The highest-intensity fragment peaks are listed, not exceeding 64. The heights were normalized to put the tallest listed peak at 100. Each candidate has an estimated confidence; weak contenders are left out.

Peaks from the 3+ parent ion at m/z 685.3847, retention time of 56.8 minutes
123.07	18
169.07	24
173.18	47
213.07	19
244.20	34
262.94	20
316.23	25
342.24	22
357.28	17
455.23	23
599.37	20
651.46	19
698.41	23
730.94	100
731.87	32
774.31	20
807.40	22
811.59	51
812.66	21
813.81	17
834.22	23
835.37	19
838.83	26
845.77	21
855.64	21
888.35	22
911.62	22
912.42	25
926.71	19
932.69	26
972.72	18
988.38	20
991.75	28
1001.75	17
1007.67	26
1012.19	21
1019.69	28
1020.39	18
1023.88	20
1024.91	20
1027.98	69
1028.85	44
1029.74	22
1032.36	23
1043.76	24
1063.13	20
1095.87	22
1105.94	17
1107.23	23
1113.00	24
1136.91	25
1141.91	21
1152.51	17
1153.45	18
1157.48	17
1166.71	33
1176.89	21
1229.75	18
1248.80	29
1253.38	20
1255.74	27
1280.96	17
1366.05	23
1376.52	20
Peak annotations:
| m/z | ion |
|---|---|
| 244.20 | y2 |
| 357.28 | y3 |
| 599.37 | y5 |
| 698.41 | y6 |
| 811.59 | y7 |
| 1007.67 | y9 |
| 316.23 | b3 |
| 173.18 | a2 |
| 812.66 | y7 isotope |
Peptide: SIDFVQIDEPVLVLELPK, 90%
Mods: none
Molecular formula: C96H156N20O29
Calculated monoisotopic mass: 2053.1347 Da
Matched intensity: 16%
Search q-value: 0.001
Neutral mass: 2053.132 Da
Order taken from the database: S1-D3, F4-E9, P10-V11, L14-E15, P17-K18

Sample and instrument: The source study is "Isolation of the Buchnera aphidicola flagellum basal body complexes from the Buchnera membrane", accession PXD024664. Organism of origin: Buchnera aphidicola str. APS (Acyrthosiphon pisum). Sample details: strain: APS (symbiont of Acyrthosiphon pisum); material: Buchnera cells isolated from pea aphids; host: Acyrthosiphon pisum line LSR1, 4th instar. Proteins were digested with trypsin. Source instrument: Orbitrap Fusion. Fragment m/z values are accurate only to about 0.5.